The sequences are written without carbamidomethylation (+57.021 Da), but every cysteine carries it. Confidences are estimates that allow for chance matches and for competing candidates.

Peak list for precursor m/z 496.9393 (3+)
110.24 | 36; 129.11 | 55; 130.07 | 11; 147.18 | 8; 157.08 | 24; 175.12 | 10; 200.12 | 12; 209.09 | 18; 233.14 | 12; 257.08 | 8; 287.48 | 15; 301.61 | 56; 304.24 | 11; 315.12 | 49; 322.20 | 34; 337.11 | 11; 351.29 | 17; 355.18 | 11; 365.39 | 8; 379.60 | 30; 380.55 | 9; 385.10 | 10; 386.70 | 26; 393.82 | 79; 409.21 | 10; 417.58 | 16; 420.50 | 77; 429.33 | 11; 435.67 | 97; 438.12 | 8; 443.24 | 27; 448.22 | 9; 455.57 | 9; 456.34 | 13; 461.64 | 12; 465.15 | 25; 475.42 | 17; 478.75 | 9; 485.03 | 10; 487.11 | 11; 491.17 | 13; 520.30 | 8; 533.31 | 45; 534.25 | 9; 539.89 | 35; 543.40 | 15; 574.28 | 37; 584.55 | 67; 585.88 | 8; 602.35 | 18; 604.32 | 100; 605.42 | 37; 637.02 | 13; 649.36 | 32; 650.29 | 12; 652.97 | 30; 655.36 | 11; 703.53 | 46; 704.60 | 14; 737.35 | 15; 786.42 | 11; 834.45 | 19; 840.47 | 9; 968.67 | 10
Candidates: {"ALHAQGAHVALSGTR": "almost certain, 99%"}
Modified residues: none
Precursor mass error: +0.2 ppm
Matched intensity: 50%
Bonds covered: 9 of 14
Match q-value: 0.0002
Protein match: 3-oxoacyl-[acyl-carrier-protein] reductase (fabG, A0A1P8QKX0)
Protein positions: 25-39
Protein's organism: Methylorubrum extorquens
Fragment annotation: 110.24 imm H; 157.08 y1-H2O or a2; 175.12 y1; 322.20 b3; 393.82 b8 2+; 435.67 y13 3+; 443.24 b9 2+; 456.34 y9 2+; 478.75 b10 2+; 485.03 y10 2+; 491.17 precursor-H2O 3+; 533.31 y5; 534.25 y5 isotope; 584.55 y12 2+; 604.32 y6; 605.42 y6 isotope; 649.36 b7; 650.29 b7 isotope; 652.97 y13 2+; 703.53 y7; 704.60 y7 isotope; 786.42 b8; 840.47 y8; 968.67 y10

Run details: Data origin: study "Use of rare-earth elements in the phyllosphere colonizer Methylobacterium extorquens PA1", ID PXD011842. Species: Methylorubrum extorquens PA1. Cleavage enzyme: trypsin. Fragment spectra were generated by HCD and measured on Orbitrap Fusion. MS2 resolution: low (0.5 m/z tolerance).